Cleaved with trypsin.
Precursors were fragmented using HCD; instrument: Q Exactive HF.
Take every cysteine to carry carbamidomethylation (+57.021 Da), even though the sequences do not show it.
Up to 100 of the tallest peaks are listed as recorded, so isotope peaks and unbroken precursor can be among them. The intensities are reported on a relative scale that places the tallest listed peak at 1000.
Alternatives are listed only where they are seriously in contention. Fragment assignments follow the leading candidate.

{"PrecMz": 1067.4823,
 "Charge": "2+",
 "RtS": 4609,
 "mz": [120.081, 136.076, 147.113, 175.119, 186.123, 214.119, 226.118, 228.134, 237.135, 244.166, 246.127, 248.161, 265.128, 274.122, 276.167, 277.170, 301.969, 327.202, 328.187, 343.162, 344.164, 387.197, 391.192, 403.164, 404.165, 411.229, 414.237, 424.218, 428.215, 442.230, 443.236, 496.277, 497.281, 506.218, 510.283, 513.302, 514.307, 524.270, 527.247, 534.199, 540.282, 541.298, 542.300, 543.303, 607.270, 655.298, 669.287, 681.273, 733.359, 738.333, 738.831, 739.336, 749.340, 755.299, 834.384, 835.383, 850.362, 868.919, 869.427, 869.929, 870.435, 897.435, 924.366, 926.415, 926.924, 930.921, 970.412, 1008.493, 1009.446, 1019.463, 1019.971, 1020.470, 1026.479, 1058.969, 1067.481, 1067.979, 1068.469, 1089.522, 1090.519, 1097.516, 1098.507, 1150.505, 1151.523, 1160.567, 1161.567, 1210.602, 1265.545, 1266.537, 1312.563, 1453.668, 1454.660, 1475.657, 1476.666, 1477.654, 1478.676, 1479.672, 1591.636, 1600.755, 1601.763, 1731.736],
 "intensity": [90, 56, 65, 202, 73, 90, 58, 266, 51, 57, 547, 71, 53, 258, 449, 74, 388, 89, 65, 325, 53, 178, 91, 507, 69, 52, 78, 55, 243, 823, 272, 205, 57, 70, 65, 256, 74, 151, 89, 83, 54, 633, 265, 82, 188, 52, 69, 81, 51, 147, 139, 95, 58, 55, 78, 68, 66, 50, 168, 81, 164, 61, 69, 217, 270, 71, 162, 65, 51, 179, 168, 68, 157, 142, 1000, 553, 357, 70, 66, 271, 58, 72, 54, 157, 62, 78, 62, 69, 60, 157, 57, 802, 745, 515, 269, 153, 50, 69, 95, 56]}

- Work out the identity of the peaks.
  y1 +K (147.113), y2 +T (248.161), y3 +Y (411.229), y5 +ED (655.298), y7 +NK (897.435), y8 +E (1026.479), y9 +A (1097.516), y10 +I (1210.602), y12 +NE (1453.668), y13 +F (1600.755), y15++ +EM (930.921), b2 +CI (274.122), b3 +E (403.164), b4 +M (534.199), b5 +F (681.273), b7 +NE (924.366), y8-NH3 (1009.446), a2 (246.127), p-NH3++ (1058.969), p++ (1067.481), int. NEIA (428.215), F immonium (120.081), Y immonium (136.076), b3 M+1 (404.165), p++ M+1 (1067.979), y12 M+1 (1454.660), y13 M+1 (1601.763)

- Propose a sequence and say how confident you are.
  CIEMFNEIAENKEDYTK (99%)

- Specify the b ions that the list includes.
  b2, b3, b4, b5 and b7.

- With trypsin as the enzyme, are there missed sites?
  Number missed: 1, directly after K12.

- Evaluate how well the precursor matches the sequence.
  Computed m/z 1067.4770, giving +5.0 ppm error.